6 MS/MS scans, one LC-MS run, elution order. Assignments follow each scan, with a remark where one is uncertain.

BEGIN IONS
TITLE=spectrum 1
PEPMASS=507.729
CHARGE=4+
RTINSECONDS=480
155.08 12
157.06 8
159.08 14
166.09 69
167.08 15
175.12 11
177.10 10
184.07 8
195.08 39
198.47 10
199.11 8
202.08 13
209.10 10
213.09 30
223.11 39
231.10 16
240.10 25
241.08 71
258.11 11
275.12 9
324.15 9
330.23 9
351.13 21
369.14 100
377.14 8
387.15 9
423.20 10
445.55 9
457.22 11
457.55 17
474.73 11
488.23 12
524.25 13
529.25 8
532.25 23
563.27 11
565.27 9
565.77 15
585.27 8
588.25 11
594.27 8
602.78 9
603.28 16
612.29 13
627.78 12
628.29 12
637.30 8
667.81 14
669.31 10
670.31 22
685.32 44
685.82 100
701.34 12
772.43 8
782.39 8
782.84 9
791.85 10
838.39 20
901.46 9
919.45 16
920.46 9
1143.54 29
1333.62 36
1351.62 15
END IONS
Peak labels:
m/z 159.08: AS internal
m/z 166.09: y1
m/z 184.07: SN-H2O internal
m/z 202.08: SN internal
m/z 209.10: HA internal
m/z 223.11: y2
m/z 231.10: a2
m/z 240.10: EQ-H2O internal
m/z 241.08: b2-H2O
m/z 258.11: EQ internal
m/z 275.12: HH internal
m/z 324.15: y3
m/z 369.14: b3-H2O
m/z 387.15: b3
m/z 457.22: y12+++
m/z 524.25: y14+++
m/z 532.25: y5
m/z 563.27: y10-H2O++
m/z 588.25: PESHH internal
m/z 627.78: y11-H2O++
m/z 669.31: y6
m/z 685.32: y12++
m/z 782.39: y7
m/z 901.46: y8-H2O
m/z 919.45: y8
m/z 1143.54: y10
m/z 1351.62: y12-H2O
Peptide candidates:
1. EEQASNPESHHIHHATGF (0.99)
Calculated mass: 2026.8882 Da | Taxon: Sordaria macrospora | Termini: one end was not made by the enzyme

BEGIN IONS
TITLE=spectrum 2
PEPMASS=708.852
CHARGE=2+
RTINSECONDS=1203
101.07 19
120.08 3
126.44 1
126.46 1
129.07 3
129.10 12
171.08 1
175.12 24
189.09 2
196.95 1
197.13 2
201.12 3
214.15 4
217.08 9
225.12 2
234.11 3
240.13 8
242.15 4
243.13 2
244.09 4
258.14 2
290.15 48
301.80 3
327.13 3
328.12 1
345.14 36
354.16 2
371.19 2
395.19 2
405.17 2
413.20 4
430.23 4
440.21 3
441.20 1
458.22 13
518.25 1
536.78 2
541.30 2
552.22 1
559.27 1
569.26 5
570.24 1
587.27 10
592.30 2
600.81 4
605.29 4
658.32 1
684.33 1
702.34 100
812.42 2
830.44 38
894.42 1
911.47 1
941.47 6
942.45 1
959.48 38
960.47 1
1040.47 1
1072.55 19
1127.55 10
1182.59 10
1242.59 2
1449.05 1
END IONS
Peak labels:
m/z 175.12: y1
m/z 189.09: a2
m/z 201.12: SL internal
m/z 214.15: QL-CO internal
m/z 217.08: b2
m/z 225.12: LE-H2O internal
m/z 240.13: EK-H2O internal
m/z 242.15: QL internal
m/z 243.13: LE internal
m/z 244.09: DQ internal
m/z 258.14: EK internal
m/z 290.15: y2
m/z 327.13: b3-H2O
m/z 328.12: b3-NH3
m/z 345.14: b3
m/z 405.17: y3
m/z 413.20: PSLD internal
m/z 430.23: a4
m/z 440.21: b4-H2O
m/z 441.20: b4-NH3
m/z 458.22: b4
m/z 518.25: y4
m/z 536.78: y9++
m/z 559.27: a5
m/z 569.26: b5-H2O
m/z 570.24: b5-NH3
m/z 587.27: b5
m/z 592.30: y10-NH3++
m/z 600.81: y10++
m/z 605.29: y5
m/z 658.32: y11++
m/z 684.33: y6-H2O
m/z 702.34: y6
m/z 812.42: b7
m/z 830.44: y7
m/z 941.47: y8-H2O
m/z 942.45: y8-NH3
m/z 959.48: y8
m/z 1072.55: y9
m/z 1127.55: b10
m/z 1182.59: y10-H2O
m/z 1242.59: b11
Peptide candidates:
1. TDQLEKPSLDDR (0.99)
Calculated mass: 1415.6892 Da | Taxon: Sordaria macrospora | Termini: one end was not made by the enzyme

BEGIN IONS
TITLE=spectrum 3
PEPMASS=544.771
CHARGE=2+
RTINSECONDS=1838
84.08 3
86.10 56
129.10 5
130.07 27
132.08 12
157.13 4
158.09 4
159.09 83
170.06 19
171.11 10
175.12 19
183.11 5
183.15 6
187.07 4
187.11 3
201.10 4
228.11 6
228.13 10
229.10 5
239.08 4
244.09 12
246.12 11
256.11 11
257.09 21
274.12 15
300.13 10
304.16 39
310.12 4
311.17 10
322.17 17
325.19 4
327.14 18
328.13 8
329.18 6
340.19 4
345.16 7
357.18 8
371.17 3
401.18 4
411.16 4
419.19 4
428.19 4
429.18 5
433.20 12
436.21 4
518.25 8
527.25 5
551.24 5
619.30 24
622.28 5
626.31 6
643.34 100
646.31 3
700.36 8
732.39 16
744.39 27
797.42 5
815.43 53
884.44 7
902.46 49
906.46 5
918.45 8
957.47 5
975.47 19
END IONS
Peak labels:
m/z 86.10: immonium L/I
m/z 158.09: y1-NH3
m/z 159.09: immonium W
m/z 175.12: y1
m/z 246.12: a2
m/z 256.11: b2-H2O
m/z 274.12: b2
m/z 304.16: y2
m/z 322.17: y5++
m/z 327.14: b3-H2O
m/z 340.19: PIE internal
m/z 345.16: b3
m/z 357.18: SATP internal
m/z 428.19: b4-H2O
m/z 433.20: y3
m/z 626.31: y5-NH3
m/z 643.34: y5
m/z 744.39: y6
m/z 797.42: y7-H2O
m/z 815.43: y7
m/z 884.44: y8-H2O
m/z 902.46: y8
Peptide candidates:
1. WSATPIEER (0.99)
Calculated mass: 1087.5298 Da | Taxon: Sordaria macrospora | Termini: one end was not made by the enzyme

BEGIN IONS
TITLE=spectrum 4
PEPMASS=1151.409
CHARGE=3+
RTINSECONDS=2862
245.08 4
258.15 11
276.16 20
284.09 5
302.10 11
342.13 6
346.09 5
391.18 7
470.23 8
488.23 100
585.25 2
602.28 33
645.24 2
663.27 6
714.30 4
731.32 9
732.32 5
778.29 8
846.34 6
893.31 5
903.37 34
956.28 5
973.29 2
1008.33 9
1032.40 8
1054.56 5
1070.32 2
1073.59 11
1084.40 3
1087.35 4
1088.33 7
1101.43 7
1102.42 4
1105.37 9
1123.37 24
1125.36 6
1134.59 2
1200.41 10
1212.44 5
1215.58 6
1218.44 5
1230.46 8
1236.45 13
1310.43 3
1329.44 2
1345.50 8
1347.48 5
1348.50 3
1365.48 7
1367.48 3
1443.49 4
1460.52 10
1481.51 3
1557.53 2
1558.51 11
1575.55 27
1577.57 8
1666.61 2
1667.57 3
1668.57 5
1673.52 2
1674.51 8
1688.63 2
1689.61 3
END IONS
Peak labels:
m/z 245.08: ED internal
m/z 258.15: b3
m/z 276.16: y2
m/z 284.09: EDG-H2O internal
m/z 302.10: EDG internal
m/z 342.13: PDE internal
m/z 346.09: DDD internal
m/z 391.18: y3
m/z 470.23: y4-H2O
m/z 488.23: y4
m/z 585.25: y5-NH3
m/z 602.28: y5
m/z 645.24: b6-H2O
m/z 663.27: b6
m/z 714.30: y6-NH3
m/z 731.32: y6
m/z 778.29: b7
m/z 846.34: y7
m/z 893.31: b8
m/z 903.37: y8
m/z 1008.33: b9
m/z 1032.40: y9
m/z 1101.43: y10-H3PO4
m/z 1105.37: b10-H2O
m/z 1123.37: b10
m/z 1218.44: b11-H2O
m/z 1230.46: y11-H3PO4
m/z 1236.45: b11
m/z 1310.43: y11-H2O
m/z 1329.44: y23-NH3++
m/z 1345.50: y12-H3PO4
m/z 1347.48: b12-H2O
m/z 1365.48: b12
m/z 1443.49: y12
m/z 1460.52: y13-H3PO4
m/z 1558.51: y13
m/z 1575.55: y14-H3PO4
m/z 1666.61: b15
m/z 1668.57: y29-NH3++
m/z 1673.52: y14
m/z 1688.63: y15-H3PO4
Peptide candidates:
1. VASM(ox)EEDDDDLEDGEIDDDES(ph)EGDENPDEK (0.98)
Calculated mass: 3451.1938 Da | Taxon: Sordaria macrospora

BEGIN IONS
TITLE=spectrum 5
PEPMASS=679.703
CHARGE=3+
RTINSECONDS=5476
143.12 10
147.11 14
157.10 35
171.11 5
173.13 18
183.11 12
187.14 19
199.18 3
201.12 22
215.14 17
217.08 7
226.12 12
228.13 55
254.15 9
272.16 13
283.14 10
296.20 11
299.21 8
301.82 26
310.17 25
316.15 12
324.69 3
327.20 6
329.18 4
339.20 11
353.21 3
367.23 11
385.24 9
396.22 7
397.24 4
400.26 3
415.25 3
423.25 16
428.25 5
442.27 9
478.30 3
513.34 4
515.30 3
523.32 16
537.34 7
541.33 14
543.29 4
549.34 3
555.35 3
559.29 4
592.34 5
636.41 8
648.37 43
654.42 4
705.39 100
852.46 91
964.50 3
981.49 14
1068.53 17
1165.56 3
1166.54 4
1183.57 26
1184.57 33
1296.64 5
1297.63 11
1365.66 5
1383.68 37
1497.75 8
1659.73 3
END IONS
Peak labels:
m/z 147.11: y1
m/z 157.10: b2
m/z 171.11: VA internal
m/z 173.13: VT-CO internal
m/z 183.11: VT-H2O internal
m/z 187.14: TL-CO internal
m/z 201.12: VT internal
m/z 215.14: TL internal
m/z 217.08: SE internal
m/z 226.12: PQ internal
m/z 228.13: b3
m/z 254.15: AVT-H2O internal
m/z 272.16: AVT internal
m/z 283.14: GPQ internal
m/z 299.21: a4
m/z 310.17: y2
m/z 316.15: SLD internal
m/z 324.69: y5++
m/z 327.20: b4
m/z 339.20: PQL internal
m/z 385.24: AVTL internal
m/z 396.22: GPQL internal
m/z 400.26: a5
m/z 415.25: TLIS internal
m/z 423.25: y3
m/z 428.25: b5
m/z 513.34: a6
m/z 523.32: b6-H2O
m/z 541.33: b6
m/z 636.41: b7-H2O
m/z 648.37: y5
m/z 654.42: b7
m/z 705.39: y6
m/z 852.46: y7
m/z 981.49: y8
m/z 1068.53: y9
m/z 1165.56: y10-H2O
m/z 1166.54: y10-NH3
m/z 1183.57: y10
m/z 1184.57: y10 isotope
m/z 1296.64: y11
m/z 1365.66: y12-H2O
m/z 1383.68: y12
Peptide candidates:
1. GVAVTLISLDSEFGPQLYK (0.99)
Calculated mass: 2036.0830 Da | Taxon: Sordaria macrospora | Termini: one end was not made by the enzyme

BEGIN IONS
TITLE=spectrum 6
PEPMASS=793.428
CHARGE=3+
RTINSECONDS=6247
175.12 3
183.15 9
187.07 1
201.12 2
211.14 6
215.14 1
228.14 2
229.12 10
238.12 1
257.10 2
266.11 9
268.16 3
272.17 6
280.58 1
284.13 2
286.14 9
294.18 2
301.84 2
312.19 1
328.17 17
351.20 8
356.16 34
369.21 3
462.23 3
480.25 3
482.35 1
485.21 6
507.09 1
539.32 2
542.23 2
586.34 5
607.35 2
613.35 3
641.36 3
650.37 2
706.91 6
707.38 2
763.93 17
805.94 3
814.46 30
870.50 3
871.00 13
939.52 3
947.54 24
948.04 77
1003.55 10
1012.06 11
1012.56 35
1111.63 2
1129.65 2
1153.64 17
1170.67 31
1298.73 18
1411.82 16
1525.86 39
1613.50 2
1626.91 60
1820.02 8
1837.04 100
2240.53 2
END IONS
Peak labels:
m/z 175.12: y1
m/z 183.15: PL-CO internal
m/z 187.07: EG internal
m/z 201.12: SL internal
m/z 211.14: PL internal
m/z 215.14: LT internal
m/z 228.14: NL internal
m/z 229.12: VE internal
m/z 257.10: b2
m/z 266.11: EGP-H2O internal
m/z 268.16: GPL internal
m/z 272.17: y2
m/z 284.13: EGP internal
m/z 286.14: VEG internal
m/z 312.19: PLT internal
m/z 328.17: a3
m/z 356.16: b3
m/z 369.21: GPLT internal
m/z 485.21: b4
m/z 539.32: PLTNL internal
m/z 542.23: b5
m/z 641.36: y11-NH3++
m/z 870.50: y15++
m/z 947.54: y17++
m/z 1003.55: y18-NH3++
m/z 1012.06: y18++
m/z 1153.64: y10-NH3
m/z 1170.67: y10
m/z 1298.73: y11
m/z 1411.82: y12
m/z 1525.86: y13
m/z 1626.91: y14
m/z 1820.02: y16-NH3
m/z 1837.04: y16
Peptide candidates:
1. C(pyrocam)LVEGPLTNLQPSLLQFGRPR (0.75)

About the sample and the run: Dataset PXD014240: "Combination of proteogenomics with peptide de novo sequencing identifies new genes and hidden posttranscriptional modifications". Derived from Sordaria macrospora. Sample details: strain: R19027 (wild type); genotype: wild type; genome: PRJNA391581; material: mycelium; time: 7 days; medium: BMM liquid medium; method: trypsin digestion, pH 8. enzyme=trypsin.